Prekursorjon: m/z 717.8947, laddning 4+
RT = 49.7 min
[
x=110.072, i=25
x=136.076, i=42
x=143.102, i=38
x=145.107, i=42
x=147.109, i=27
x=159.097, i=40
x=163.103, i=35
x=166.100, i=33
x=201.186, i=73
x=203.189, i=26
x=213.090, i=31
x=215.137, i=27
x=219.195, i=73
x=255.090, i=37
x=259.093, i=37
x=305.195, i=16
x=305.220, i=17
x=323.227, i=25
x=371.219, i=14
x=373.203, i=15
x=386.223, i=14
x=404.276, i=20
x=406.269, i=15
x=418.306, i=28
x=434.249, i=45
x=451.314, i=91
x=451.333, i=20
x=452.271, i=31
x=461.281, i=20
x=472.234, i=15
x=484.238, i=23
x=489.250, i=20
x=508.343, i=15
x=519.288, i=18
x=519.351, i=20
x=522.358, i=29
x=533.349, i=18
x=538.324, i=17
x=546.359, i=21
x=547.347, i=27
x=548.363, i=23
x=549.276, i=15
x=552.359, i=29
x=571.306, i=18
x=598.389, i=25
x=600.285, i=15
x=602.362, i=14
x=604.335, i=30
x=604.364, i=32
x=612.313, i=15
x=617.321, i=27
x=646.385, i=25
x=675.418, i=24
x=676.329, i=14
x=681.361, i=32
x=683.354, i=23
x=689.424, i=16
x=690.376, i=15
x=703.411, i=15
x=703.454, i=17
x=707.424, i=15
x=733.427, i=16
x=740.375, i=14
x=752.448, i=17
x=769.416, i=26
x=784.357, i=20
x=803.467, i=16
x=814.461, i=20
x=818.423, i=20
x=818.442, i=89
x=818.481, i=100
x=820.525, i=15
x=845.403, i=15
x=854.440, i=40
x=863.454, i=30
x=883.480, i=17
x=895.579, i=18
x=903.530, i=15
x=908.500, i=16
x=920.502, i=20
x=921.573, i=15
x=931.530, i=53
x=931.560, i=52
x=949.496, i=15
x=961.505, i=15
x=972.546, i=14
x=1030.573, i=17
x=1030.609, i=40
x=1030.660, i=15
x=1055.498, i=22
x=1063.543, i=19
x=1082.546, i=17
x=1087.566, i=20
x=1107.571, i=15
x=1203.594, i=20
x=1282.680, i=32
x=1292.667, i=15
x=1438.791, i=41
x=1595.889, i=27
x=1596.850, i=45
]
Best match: [iTRAQ8plex]-ELGVDLVIEGTGVFVDREGAGK[iTRAQ8plex]
How sure: 0.99
Modifications: an iTRAQ 8-plex tag on the N-terminus and an iTRAQ 8-plex tag on K22; Formula: C113[13C]14H210N32[15N]2O40; Calculated monoisotopic mass: 2867.5854 Da; Precursor error: -12.4 ppm; Matched intensity: 24%; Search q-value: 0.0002; Order not shown by the fragments: V4-D5, G10-T11, G12-D16, R17-A20
What each peak is: 434.249 [b1]; 451.314 [y1]; 452.271 [y6-18^2]; 461.281 [y6^2]; 508.343 [y2]; 519.351 [a2]; 547.347 [b2]; 604.364 [b3]; 818.442 [b5]; 854.440 [y14-18^2]; 863.454 [y14^2]; 903.530 [y6-18]; 931.530 [b6]; 1030.609 [b7]; 1438.791 [y11]; 1596.850 [y13]

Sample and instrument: This one is from Arachis hypogaea. Sample conditions: run type: fraction series; material: shell; extract: high-pH reversed-phase peptide fraction; itraq channels: mixed treatment conditions. The proteins had been digested by trypsin. The measurements were made on TripleTOF 5600.